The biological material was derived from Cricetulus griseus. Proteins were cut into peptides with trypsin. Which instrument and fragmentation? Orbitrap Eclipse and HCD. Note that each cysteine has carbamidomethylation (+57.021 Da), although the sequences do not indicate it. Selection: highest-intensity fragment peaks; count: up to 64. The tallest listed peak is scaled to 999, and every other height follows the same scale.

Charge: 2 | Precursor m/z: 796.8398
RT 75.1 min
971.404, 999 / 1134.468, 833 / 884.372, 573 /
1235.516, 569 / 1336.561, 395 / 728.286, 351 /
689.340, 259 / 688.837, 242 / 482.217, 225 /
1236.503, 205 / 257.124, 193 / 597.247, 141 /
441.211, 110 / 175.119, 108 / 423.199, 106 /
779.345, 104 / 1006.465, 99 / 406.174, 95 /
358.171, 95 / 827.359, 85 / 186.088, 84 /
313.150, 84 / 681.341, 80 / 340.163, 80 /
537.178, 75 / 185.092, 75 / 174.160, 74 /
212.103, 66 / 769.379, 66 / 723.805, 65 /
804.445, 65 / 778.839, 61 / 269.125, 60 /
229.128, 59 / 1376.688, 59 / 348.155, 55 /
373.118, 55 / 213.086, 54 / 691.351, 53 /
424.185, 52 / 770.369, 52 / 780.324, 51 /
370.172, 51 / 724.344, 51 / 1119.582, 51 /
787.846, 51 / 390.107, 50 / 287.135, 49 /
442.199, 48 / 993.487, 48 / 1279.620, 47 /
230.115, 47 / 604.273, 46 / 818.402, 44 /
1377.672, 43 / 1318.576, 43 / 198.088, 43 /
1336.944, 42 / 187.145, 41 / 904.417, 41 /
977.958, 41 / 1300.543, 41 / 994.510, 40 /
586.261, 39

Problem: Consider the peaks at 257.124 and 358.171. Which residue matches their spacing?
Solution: Difference 101.047, in line with threonine (T) (residue mass 101.048).

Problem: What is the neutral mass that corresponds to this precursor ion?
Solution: The value is 1591.665 Da, the product of (m/z − 1.00728) and 2.

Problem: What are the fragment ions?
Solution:
175.119 y1
482.217 y3
597.247 y4
728.286 y5
827.359 y6
884.372 y7
971.404 y8
1134.468 y9
1235.516 y10
1336.561 y11
257.124 b3
358.171 b4
723.805 y12-18^2
340.163 b4-18
441.211 b5-18
604.273 b6-18
229.128 a3
186.088 int. GQ
212.103 int. QT-18
230.115 int. QT
269.125 int. GQT-18
287.135 int. GQT

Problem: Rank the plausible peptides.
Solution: AGQTTYSGVMDCFR
How sure: 99%

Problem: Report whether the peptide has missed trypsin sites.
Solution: None.

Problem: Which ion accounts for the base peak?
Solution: m/z 971.404 is identified as y8, representing the last 8 residues (SGVMDCFR), charge 1+.

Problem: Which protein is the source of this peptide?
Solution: Calcium-binding mitochondrial carrier protein Aralar2 (I79_007859, G3HBM4), residues 607 to 620; the same sequence is also encoded elsewhere (other genes: 1).